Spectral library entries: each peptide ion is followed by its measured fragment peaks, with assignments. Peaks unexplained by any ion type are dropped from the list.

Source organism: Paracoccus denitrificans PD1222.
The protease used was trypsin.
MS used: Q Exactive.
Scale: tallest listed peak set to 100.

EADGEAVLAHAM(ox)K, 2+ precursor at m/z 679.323
102.056 / 42 a1
110.072 / 32 immonium H
129.103 / 40 y1-H2O
130.086 / 9 y1-NH3
147.113 / 24 y1
173.056 / 24 internal-DG
173.092 / 86 a2
183.077 / 71 b2-H2O
187.072 / 60 internal-AD
201.087 / 46 b2
244.093 / 8 internal-ADG
258.109 / 27 internal-GEA
284.089 / 21 internal-DGE-H2O
294.149 / 24 y2
298.103 / 53 b3-H2O
301.187 / 8 y3-CH4SO
302.099 / 58 internal-DGE
316.116 / 8 b3
355.125 / 51 b4-H2O
365.185 / 34 y3
373.134 / 38 b4
393.222 / 6 y7++
438.245 / 21 y4-CH4SO
484.166 / 46 b5-H2O
502.176 / 20 b5
502.246 / 49 y4
509.281 / 31 y5-CH4SO
521.775 / 10 y10++
555.204 / 30 b6-H2O
573.205 / 8 b6
573.287 / 52 y5
622.369 / 41 y6-CH4SO
647.325 / 8 precursor-CH4SO++
670.328 / 28 precursor-H2O++
686.368 / 100 y6
721.436 / 34 y7-CH4SO
785.435 / 54 y7
792.477 / 46 y8-CH4SO
856.472 / 83 y8
978.532 / 20 y10-CH4SO
985.519 / 10 y9
1042.532 / 20 y10
1157.557 / 35 y11
Confidence: 0.99